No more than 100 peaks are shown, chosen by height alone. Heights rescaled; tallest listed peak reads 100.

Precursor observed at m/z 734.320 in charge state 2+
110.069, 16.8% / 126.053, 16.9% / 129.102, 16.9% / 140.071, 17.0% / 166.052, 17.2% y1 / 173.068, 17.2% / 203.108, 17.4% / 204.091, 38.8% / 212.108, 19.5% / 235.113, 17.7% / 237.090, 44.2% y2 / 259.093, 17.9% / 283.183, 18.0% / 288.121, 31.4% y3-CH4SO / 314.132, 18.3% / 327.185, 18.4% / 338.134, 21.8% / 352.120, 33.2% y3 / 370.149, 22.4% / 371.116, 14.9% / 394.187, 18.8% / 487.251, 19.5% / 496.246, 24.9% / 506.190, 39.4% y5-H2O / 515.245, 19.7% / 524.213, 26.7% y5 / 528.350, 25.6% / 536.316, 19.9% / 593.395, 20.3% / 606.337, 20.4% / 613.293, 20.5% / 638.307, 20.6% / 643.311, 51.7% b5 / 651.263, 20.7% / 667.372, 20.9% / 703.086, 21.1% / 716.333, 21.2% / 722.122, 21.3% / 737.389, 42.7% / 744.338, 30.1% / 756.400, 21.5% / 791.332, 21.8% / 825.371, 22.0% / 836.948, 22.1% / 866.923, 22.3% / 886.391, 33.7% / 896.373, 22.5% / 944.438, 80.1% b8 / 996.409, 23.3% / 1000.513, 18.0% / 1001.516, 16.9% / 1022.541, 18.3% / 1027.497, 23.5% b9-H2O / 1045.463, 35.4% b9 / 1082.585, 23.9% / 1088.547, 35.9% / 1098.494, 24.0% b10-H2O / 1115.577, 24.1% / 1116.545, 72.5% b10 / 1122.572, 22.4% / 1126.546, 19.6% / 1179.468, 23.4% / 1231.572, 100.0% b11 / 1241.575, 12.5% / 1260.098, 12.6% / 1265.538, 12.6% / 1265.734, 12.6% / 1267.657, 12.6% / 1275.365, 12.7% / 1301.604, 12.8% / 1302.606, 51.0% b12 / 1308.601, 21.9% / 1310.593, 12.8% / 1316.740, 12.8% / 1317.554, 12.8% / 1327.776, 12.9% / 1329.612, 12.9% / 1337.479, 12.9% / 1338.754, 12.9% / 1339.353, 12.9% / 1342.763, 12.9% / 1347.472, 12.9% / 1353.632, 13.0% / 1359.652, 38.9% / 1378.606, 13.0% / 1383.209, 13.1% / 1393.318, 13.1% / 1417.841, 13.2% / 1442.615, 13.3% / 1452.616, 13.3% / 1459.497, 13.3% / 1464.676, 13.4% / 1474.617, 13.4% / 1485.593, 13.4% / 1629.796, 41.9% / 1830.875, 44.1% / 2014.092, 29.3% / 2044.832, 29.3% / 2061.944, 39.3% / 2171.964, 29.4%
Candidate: RELEDATETADAM(+15.99) [almost certain]
Mods: oxidation on M13; Elemental formula: C57H94N16O27S; Calculated mass: 1466.6195 Da; Share of listed intensity explained: 27%; Backbone bonds with an ion: 6 of 12; Source protein: Myosin-9 (MYH9, P35579); Position in protein: 1898-1910; Species: Homo sapiens

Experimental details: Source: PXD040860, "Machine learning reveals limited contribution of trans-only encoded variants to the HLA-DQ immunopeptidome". Origin (species): Homo sapiens. Sample conditions: run type: fraction series; strain: IHW09093; material: HLA-homozygous B lymphoblastoid cells; medium: RPMI with 15% fetal bovine serum and sodium pyruvate; extract: HLA-DQ-bound peptides (SPVL3 antibody affinity eluate); fraction: RP-HPLC fraction 18. Measurement was carried out with no protease digestion. Spectrometer: TripleTOF 5600.